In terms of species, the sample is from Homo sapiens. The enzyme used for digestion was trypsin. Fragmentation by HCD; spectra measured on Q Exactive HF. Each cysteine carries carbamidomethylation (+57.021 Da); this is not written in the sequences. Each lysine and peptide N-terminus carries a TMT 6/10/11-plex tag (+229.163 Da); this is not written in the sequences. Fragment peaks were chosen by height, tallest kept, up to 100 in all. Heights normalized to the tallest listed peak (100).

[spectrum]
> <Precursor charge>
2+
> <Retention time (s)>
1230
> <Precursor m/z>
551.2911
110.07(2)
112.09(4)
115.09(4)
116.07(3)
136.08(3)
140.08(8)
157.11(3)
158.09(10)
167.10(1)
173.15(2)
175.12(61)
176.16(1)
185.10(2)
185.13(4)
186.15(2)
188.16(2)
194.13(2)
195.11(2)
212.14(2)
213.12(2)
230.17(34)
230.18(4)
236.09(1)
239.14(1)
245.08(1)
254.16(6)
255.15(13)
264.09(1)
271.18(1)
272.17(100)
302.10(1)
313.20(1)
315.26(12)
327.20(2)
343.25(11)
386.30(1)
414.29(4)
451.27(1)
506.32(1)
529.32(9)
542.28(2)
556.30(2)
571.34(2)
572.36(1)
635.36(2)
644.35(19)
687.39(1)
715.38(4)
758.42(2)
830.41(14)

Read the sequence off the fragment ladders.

The neutral mass of the precursor (m/z 551.2911, 2+) is 1100.568 Da.

The b ions, taken from the N-terminus, build up from a proton (1.007):
b1 343.25: +342.24 = L/I with the terminal +229.16
b2 414.29: +71.04 = A
b3 529.32: +115.03 = D
b4 644.35: +115.03 = D
b5 715.38: +71.03 = A
b6 830.41: +115.03 = D
Gap from the last b ion to MH+ - H2O: 253.15 = perhaps P + R (order unknown)

Putting the steps together: LADDAD[253.15 Da]. This is not a full sequence. Mass does not tell L from I, so L stands for either.

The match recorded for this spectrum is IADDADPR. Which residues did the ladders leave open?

253.15 = PR (calculated 253.154)
Its calculated mass is 1100.566 Da, and the precursor gives 1100.568.

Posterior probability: 99%
Fragment ions: 272.17: y2, 175.12: y1, 230.17: intact tag, 644.35: b4, 830.41: b6, 255.15: y2-NH3, 315.26: a1, 343.25: b1, 158.09: y1-NH3, 529.32: b3, 254.16: y2-H2O, 715.38: b5, 112.09: imm R-NH3, 414.29: b2, 157.11: y1-H2O, 542.28: prec-H2O(2+), 302.10: int(ADD), 687.39: a5, 386.30: a2